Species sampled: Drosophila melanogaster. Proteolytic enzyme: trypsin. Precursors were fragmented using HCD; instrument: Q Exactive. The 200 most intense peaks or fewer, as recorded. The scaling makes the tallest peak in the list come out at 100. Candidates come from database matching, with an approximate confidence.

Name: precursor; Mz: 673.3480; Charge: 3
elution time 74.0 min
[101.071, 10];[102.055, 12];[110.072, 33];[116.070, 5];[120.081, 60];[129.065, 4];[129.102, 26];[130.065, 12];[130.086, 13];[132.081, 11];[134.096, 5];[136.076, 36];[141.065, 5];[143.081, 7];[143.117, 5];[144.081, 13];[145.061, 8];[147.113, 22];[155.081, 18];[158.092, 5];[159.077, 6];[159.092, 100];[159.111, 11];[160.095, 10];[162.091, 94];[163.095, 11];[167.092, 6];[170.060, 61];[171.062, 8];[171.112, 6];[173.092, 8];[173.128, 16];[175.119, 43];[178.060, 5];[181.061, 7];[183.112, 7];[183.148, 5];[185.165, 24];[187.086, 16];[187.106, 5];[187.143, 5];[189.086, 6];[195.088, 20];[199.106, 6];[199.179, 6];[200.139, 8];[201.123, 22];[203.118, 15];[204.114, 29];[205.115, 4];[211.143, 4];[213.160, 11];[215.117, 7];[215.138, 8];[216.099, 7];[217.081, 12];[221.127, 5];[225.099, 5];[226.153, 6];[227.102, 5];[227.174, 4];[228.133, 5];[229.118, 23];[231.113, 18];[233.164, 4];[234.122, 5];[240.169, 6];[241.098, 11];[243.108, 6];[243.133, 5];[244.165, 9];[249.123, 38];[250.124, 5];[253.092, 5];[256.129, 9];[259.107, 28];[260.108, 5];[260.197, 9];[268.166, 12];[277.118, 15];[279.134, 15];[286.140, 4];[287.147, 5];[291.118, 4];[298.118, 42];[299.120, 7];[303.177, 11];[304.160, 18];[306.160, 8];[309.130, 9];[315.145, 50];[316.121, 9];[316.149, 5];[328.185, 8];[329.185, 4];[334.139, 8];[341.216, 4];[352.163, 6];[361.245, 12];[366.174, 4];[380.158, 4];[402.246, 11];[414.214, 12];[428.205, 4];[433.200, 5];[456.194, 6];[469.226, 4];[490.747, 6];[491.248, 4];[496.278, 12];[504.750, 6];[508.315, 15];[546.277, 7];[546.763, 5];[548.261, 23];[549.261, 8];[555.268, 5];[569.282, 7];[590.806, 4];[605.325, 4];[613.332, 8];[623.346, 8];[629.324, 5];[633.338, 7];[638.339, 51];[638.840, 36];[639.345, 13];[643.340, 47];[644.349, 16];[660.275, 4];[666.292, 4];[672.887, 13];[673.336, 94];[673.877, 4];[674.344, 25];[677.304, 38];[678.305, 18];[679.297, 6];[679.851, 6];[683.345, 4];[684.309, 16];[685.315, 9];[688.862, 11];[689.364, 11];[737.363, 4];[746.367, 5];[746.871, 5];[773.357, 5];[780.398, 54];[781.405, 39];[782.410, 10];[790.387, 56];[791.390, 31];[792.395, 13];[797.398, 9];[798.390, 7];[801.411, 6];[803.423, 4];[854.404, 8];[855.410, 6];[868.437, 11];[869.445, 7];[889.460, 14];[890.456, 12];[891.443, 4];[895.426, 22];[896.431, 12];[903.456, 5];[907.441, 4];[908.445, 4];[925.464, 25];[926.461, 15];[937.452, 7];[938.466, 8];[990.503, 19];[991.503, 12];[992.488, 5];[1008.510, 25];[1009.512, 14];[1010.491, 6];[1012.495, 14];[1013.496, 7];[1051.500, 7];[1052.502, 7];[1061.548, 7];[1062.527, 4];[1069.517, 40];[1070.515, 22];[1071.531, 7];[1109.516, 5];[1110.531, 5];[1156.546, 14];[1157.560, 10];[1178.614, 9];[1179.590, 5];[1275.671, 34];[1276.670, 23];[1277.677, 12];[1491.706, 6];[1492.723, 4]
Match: WQVIDTPGILDHPLEER
Reliability: almost certain
PTMs: none; Elemental formula: C91H140N24O28; Theoretical neutral mass: 2017.0269 Da; Error: -2.3 ppm; Precursor neutral mass: 2017.022 Da; Order not shown by the fragments: W1-Q2, I4-D5, G8-I9, P13-L14
Matched peaks: 175.119: y1+ | 304.160: y2+ | 433.200: y3+ | 643.340: y5+ | 780.398: y6+ | 895.426: y7+ | 1008.510: y8+ | 1178.614: y10+ | 1275.671: y11+ | 638.339: y11++ | 688.862: y12++ | 315.145: b2+ | 414.214: b3+ | 158.092: y1-NH3+ | 990.503: y8-H2O+ | 737.363: y13-H2O++ | 298.118: b2-NH3+ | 287.147: a2+ | 256.129: TPG internal | 268.166: PGI internal | 328.185: VID internal | 341.216: QVI internal | 366.174: LDH internal | 469.226: PLEE internal | 496.278: PGILD internal | 633.338: PGILDH internal | 101.071: Q immonium | 102.055: E immonium | 110.072: H immonium | 159.092: W immonium | 160.095: W immonium M+1 | 299.120: b2-NH3+ M+1 | 316.149: b2+ M+1 | 638.840: y11++ M+1 | 639.345: y11++ M+2 | 644.349: y5+ M+1 | 689.364: y12++ M+1 | 781.405: y6+ M+1 | 782.410: y6+ M+2 | 896.431: y7+ M+1 | 991.503: y8-H2O+ M+1 | 1009.512: y8+ M+1 | 1276.670: y11+ M+1 | 1277.677: y11+ M+2